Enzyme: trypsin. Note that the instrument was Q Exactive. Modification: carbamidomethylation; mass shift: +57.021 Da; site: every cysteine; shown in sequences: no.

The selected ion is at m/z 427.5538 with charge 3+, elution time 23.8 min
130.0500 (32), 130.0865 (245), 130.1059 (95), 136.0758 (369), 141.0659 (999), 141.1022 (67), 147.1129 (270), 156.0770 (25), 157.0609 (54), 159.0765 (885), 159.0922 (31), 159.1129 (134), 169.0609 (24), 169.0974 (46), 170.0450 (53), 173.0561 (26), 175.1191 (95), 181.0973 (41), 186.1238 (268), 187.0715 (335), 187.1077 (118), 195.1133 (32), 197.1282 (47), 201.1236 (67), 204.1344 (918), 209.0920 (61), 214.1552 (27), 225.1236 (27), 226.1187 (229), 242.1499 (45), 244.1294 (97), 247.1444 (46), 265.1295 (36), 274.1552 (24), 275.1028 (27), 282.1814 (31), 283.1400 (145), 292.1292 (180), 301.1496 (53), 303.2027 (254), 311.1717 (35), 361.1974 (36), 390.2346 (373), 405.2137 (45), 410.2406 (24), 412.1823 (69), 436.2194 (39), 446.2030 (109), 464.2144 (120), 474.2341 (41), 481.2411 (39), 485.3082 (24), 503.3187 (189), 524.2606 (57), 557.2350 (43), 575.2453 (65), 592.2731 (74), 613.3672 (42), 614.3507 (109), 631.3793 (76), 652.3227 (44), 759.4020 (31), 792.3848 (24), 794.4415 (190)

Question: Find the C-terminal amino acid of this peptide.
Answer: K, that is, lysine.

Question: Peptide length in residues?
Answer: A total of 12 residues.

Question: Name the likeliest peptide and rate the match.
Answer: GEGDKYQLSVGK (prob. 99%)

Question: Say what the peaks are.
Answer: 147.1129 y1 | 204.1344 y2 | 303.2027 y3 | 390.2346 y4 | 503.3187 y5 | 631.3793 y6 | 794.4415 y7 | 187.0715 b2 | 130.0865 y1-17 | 186.1238 y2-18 | 187.1077 y2-17 | 485.3082 y5-18 | 613.3672 y6-18 | 614.3507 y6-17 | 169.0609 b2-18 | 159.0765 a2 | 173.0561 internal GD | 201.1236 internal LS | 214.1552 internal QL-28 | 242.1499 internal QL | 244.1294 internal DK | 292.1292 internal YQ | 301.1496 internal GDK | 405.2137 internal YQL | 464.2144 internal GDKY | 136.0758 Y immonium

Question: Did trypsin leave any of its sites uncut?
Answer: Count: 1. Location: after K5.